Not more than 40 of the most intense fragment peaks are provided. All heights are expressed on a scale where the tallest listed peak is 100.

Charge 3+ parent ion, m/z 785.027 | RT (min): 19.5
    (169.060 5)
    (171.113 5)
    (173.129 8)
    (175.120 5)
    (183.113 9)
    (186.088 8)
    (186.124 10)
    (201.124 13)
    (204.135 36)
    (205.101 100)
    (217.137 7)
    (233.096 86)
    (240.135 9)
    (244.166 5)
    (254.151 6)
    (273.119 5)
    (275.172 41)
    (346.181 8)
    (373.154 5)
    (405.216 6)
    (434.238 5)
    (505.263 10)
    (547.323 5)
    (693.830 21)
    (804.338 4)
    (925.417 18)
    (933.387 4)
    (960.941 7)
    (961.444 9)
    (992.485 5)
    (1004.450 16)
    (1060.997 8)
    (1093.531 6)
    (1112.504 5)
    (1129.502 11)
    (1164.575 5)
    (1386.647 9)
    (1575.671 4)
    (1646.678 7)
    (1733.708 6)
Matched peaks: 173.129 (internal-IS-CO), 183.113 (internal-IS-H2O), 186.088 (internal-AGG), 186.124 (y(2)-H2O), 201.124 (internal-IS), 204.135 (y(2)), 205.101 (a(2)), 233.096 (b(2)), 273.119 (internal-SAGG), 275.172 (y(3)), 346.181 (b(3)), 505.263 (y(5)), 693.830 (y(13)++), 804.338 (y(8)), 925.417 (y(18)++), 933.387 (y(9)), 960.941 (y(19)++), 961.444 (y(19)++ iso1), 1004.450 (y(20)++), 1060.997 (y(21)++), 1129.502 (y(11)), 1386.647 (y(13))
Proposed sequence: TMISAGGYADTRPVESN(-nh3)DTEAGK
Probability: 70%
Alternatives: anything else (confidence 30%)
Measured neutral mass: 2352.059 Da

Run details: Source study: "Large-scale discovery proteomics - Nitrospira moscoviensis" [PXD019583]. The sample derives from Nitrospira moscoviensis. Sample details: strain: M-1; genome: NZ_CP011801.1; material: cells; medium: NOB mineral salts medium with nitrite; setting: membrane bioreactor, steady state; extract: membrane protein fraction (DDM solubilised). Enzyme used for proteolysis: trypsin. The data come from Q Exactive.